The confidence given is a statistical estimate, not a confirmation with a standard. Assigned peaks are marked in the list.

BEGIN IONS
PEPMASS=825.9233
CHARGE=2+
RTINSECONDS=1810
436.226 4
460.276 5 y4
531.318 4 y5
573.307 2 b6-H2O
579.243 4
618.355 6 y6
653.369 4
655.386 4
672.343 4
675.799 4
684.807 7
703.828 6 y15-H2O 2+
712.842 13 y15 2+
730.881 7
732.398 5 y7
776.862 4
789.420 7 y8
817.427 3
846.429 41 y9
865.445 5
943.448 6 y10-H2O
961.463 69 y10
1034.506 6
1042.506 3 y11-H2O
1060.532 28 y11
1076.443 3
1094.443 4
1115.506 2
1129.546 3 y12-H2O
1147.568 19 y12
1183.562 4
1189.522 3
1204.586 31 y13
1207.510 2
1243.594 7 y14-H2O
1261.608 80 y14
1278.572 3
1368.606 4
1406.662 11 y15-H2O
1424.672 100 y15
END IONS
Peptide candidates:
1. IIYGGSVN(+0.98)GGNSAELAK (almost certain, 99%)
Monoisotopic mass: 1649.8261 Da
Precursor error: +3.6 ppm
Matched intensity: 85%
Cleavages seen: 12 of 16
From protein: Triosephosphate isomerase, chloroplastic (TIM, Q9SKP6)
Neutral mass: 1649.832 Da
Order not shown by the fragments: E14-K17

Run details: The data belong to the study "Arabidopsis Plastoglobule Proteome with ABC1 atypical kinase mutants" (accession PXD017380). organism=Arabidopsis thaliana. Protein digestion was performed with trypsin. MS/MS acquired on Q Exactive.